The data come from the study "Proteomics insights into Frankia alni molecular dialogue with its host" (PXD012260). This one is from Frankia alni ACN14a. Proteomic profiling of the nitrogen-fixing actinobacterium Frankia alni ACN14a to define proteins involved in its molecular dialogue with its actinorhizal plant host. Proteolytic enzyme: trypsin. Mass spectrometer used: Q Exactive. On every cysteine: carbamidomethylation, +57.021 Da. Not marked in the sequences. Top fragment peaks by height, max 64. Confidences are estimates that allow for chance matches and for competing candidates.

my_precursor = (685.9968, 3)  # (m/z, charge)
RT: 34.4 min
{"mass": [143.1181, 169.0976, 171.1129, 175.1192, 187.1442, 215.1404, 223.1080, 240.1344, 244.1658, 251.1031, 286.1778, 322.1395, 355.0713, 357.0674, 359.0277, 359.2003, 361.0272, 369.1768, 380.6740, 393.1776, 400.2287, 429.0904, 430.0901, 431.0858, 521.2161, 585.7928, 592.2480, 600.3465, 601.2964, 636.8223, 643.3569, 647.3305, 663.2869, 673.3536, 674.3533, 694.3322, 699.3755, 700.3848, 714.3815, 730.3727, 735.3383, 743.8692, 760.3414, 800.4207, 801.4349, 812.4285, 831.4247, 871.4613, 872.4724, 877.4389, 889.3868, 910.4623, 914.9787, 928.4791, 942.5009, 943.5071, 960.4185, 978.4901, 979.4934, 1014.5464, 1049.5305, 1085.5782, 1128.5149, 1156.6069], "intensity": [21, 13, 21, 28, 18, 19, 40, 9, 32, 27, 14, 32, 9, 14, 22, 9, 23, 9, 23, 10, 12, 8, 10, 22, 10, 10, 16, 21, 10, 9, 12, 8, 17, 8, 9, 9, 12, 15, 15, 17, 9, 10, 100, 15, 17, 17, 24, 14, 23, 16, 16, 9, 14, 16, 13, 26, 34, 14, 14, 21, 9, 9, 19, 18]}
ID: AVAGELATTNPAAEPAACRDA
Match confidence: probable
PTMs: only the fixed ones
Monoisotopic mass: 2054.9691 Da
Error: -0.3 ppm
Explained intensity: 30%
Protein match: Hydrolase (FRAAL4745, Q0RGK1)
Taxon: Frankia alni
Precursor neutral mass: 2054.969 Da
Residues whose order the peaks leave open: A1-V2, A3-N10, P11-A12, C18-A21
Interpreted peaks:
- 521.22: y4+
- 592.25: y5+ +A
- 663.29: y6+ +A
- 760.34: y7+ +P
- 380.67: y7++
- 889.39: y8+ +E
- 960.42: y9+ +A
- 1128.51: y11+ +PA
- 171.11: b2+ +AV
- 928.48: b10+
- 910.46: b10-H2O+
- 143.12: a2+
- 240.13: internal PAA
- 286.18: internal LAT
- 369.18: internal PAAE
Apparently also in the isolation window: SYAAFTGGGTVDPK (2+, m/z 685.83): y2+ 244.17, b2+ 251.10, b3+ 322.14, b4+ 393.18, y7+ 673.35, y8+ 730.37, y9+ 831.42, y10+ 978.49, y11+ 1049.53